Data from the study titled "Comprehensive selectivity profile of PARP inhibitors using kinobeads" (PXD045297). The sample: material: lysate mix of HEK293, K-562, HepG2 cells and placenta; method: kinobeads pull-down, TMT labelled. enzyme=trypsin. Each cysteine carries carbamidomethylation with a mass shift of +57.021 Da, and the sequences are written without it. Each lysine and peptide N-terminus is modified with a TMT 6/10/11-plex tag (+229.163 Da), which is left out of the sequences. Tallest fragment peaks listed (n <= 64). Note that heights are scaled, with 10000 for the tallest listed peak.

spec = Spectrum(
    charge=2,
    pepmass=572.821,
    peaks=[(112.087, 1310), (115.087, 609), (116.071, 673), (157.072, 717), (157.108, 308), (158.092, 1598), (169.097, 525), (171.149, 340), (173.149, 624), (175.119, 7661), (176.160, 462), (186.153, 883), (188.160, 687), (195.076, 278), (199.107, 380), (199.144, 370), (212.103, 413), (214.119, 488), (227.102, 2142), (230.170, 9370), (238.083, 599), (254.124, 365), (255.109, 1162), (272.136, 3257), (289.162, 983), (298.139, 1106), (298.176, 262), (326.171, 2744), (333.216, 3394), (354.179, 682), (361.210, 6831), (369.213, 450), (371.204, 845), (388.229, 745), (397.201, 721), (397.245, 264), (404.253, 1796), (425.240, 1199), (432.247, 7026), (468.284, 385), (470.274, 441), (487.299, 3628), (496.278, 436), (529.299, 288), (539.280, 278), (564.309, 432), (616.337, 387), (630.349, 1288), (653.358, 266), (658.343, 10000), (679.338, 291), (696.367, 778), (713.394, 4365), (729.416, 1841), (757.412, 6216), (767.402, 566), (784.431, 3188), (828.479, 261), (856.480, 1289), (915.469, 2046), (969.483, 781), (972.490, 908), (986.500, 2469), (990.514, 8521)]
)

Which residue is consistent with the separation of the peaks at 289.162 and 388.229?
With a residue mass of 99.068, valine (V) matches the gap of 99.067.

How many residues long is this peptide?
The peptide is 8 residues long.

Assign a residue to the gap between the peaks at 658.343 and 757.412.
The observed gap, 99.069, agrees with the residue mass of valine (V), 99.068.

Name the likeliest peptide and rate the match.
MAPEVVNR
Assignment confidence: 0.99

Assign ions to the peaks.
imm. R-NH3 = 112.087 | y1-H2O = 157.108 | y1-NH3 = 158.092 | int AP = 169.097 | int VV-CO = 171.149 | y1 = 175.119 | int PE-CO = 199.107 | int VV = 199.144 | int VN = 214.119 | int PE = 227.102 | whole tag = 230.170 | y2-NH3 = 272.136 | y2 = 289.162 | int APE = 298.139 | int PEV = 326.171 | a1 = 333.216 | b1 = 361.210 | y3-NH3 = 371.204 | y3 = 388.229 | a2 = 404.253 | int PEVV = 425.240 | b2 = 432.247 | y4-NH3 = 470.274 | y4 = 487.299 | b3 = 529.299 | int PEVVN = 539.280 | prec-NH3++ = 564.309 | y5 = 616.337 | a4 = 630.349 | b4 = 658.343 | y6-NH3 = 696.367 | y6 = 713.394 | a5 = 729.416 | b5 = 757.412 | y7-NH3 = 767.402 | y7 = 784.431 | b6 = 856.480

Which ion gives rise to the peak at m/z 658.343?
The peak at m/z 658.343 comes from b4, that is, the first 4 residues (MAPE), charge 1+.